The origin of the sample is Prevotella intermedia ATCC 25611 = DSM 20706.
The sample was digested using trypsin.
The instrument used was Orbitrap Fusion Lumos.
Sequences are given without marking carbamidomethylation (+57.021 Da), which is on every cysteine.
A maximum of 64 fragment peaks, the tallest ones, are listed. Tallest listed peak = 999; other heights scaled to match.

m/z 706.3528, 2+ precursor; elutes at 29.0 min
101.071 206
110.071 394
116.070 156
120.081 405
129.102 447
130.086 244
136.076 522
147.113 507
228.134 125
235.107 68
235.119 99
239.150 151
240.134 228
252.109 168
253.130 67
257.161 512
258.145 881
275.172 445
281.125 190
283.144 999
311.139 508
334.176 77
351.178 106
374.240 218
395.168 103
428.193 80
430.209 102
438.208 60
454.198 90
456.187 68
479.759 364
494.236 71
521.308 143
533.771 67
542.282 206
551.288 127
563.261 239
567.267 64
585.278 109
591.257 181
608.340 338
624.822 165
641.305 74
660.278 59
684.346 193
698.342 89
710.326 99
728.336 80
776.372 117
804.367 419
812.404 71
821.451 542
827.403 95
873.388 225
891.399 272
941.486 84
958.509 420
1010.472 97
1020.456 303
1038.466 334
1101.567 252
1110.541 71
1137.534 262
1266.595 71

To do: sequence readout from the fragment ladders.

With m/z 706.3528 and charge 2+, the precursor has a neutral mass of 1410.691 Da.

y ions: C-terminus first, starting mass water plus a proton (19.018):
y1 147.113: +128.095 = K
y2 275.172: +128.059 = Q
y3 374.240: +99.068 = V
y4 521.308: +147.068 = F
y5 608.340: +87.032 = S
y7 821.451: +213.111 = a gap that could be G + R, or N + V
y8 958.509: +137.058 = H
y9 1101.567: +143.058 = E(+14.02)
Taking the last y ion from MH+ leaves 310.13 = a gap that could be F + Y

b ions, from the N-terminus, starting at a proton (1.007):
b2 311.139: +310.132 = a gap that could be F + Y
b3 454.198: +143.059 = E(+14.02)
b4 591.257: +137.059 = H
b6 804.367: +213.110 = a gap that could be G + R, or N + V
b7 891.399: +87.032 = S
b8 1038.466: +147.067 = F
b9 1137.534: +99.068 = V
Gap between the last b ion and the whole peptide (MH+, less water): 256.15 = a gap that could be K + Q

From these steps alone: (310.132 Da)E(+14.02)H(213.110 Da)SFVQK.

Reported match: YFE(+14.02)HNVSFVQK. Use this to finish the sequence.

YF accounts for the 310.132 gap (calc. 310.132).
NV accounts for the 213.110 gap (calc. 213.111).
The whole peptide comes to 1410.693 Da, against 1410.691 measured.

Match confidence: probable
Assigned peaks:
| m/z | ion |
|---|---|
| 147.113 | y1 |
| 275.172 | y2 |
| 374.240 | y3 |
| 521.308 | y4 |
| 608.340 | y5 |
| 821.451 | y7 |
| 958.509 | y8 |
| 479.759 | y8(2+) |
| 1101.567 | y9 |
| 551.288 | y9(2+) |
| 624.822 | y10(2+) |
| 311.139 | b2 |
| 454.198 | b3 |
| 591.257 | b4 |
| 804.367 | b6 |
| 891.399 | b7 |
| 1038.466 | b8 |
| 1137.534 | b9 |
| 129.102 | y1-H2O |
| 130.086 | y1-NH3 |
| 257.161 | y2-H2O |
| 258.145 | y2-NH3 |
| 941.486 | y8-NH3 |
| 542.282 | y9-H2O(2+) |
| 873.388 | b7-H2O |
| 1020.456 | b8-H2O |
| 283.144 | a2 |
| 563.261 | a4 |
| 776.372 | a6 |
| 1010.472 | a8 |
| 228.134 | int(VQ) |
| 235.107 | int(SF) |
| 252.109 | int(HN) |
| 253.130 | int(E(+14.02)H-CO) |
| 281.125 | int(E(+14.02)H) |
| 334.176 | int(VSF) |
| 351.178 | int(HNV) |
| 395.168 | int(E(+14.02)HN) |
| 428.193 | int(FE(+14.02)H) |
| 438.208 | int(HNVS) |
| 494.236 | int(E(+14.02)HNV) |
| 101.071 | imm(Q) |
| 110.071 | imm(H) |
| 120.081 | imm(F) |
| 136.076 | imm(Y) |